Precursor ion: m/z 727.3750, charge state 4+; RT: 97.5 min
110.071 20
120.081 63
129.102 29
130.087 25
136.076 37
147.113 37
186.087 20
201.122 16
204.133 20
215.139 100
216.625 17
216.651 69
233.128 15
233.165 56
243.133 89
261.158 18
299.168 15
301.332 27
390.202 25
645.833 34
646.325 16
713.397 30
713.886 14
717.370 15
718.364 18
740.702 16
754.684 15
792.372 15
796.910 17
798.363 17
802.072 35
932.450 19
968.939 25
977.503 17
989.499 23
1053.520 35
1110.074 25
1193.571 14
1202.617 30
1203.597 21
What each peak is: [(215.139, "a(2)"), (243.133, "b(2)"), (120.081, "imm(F)"), (233.165, "int FI-CO"), (147.113, "y(1)"), (136.076, "imm(Y)"), (1053.520, "y(17)^2"), (802.072, "y(20)^3"), (1202.617, "y(20)^2"), (129.102, "y(1)-H2O"), (130.087, "y(1)-NH3"), (1110.074, "y(18)^2"), (390.202, "b(3)"), (186.087, "int GQ"), (110.071, "imm(H)"), (932.450, "y(15)^2"), (261.158, "int FI"), (201.122, "int SL")]
Call: IEFIGQIELYYDRGNHHEFVSLVK (confidence 0.90)
Modifications: none
Elemental formula: C135H200N34O38
Explained intensity: 59%
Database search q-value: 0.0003
Source protein: Vacuolar protein sorting-associated protein 26B (Vps26b, Q8C0E2)
Position in protein: 68-91
Taxon: Mus musculus
Order not shown by the fragments: I1-E2, G5-Q6, E8-L9, Y10-V23

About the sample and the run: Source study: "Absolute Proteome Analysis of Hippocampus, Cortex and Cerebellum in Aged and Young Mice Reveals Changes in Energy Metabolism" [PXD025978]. Species of origin: Mus musculus. Experimental condition: strain: C57BL/10J; extract: SDS lysate, MED FASP LysC and trypsin digest. Peptides were produced with trypsin as the protease. Acquired on Q Exactive HF with HCD.